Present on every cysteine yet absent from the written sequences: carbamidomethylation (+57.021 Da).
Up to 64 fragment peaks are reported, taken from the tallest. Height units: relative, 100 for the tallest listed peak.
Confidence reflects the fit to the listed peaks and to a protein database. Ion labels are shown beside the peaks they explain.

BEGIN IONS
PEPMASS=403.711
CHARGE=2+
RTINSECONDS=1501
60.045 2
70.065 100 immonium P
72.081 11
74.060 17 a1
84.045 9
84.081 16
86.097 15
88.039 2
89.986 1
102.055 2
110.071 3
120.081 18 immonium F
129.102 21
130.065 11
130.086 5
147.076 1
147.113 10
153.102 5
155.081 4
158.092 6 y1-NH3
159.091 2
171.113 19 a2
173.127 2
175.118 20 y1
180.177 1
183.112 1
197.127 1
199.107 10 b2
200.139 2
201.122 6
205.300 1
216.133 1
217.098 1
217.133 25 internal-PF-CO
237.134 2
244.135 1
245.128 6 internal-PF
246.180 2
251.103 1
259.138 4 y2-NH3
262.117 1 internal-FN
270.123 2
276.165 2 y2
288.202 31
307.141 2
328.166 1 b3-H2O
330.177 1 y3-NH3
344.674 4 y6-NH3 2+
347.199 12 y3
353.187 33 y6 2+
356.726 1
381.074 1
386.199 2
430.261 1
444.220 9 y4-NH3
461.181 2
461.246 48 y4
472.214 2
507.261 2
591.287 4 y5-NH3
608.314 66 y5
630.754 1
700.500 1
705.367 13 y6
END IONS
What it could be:
  TPFNATR - 99%
Matched intensity: 69%
Bond coverage: 6 of 6
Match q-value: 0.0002
Measured neutral mass: 805.407 Da
Order not shown by the fragments: none

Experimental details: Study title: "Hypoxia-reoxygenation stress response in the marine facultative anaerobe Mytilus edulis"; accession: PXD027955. Taxonomy: Mytilus edulis. Sample details: material: digestive gland mitochondria; extract: phosphoprotein enrichment; treatment: hypoxia-reoxygenation (10 min anoxia, 15 min reoxygenation). Proteins were digested with trypsin. Data acquired on Q Exactive.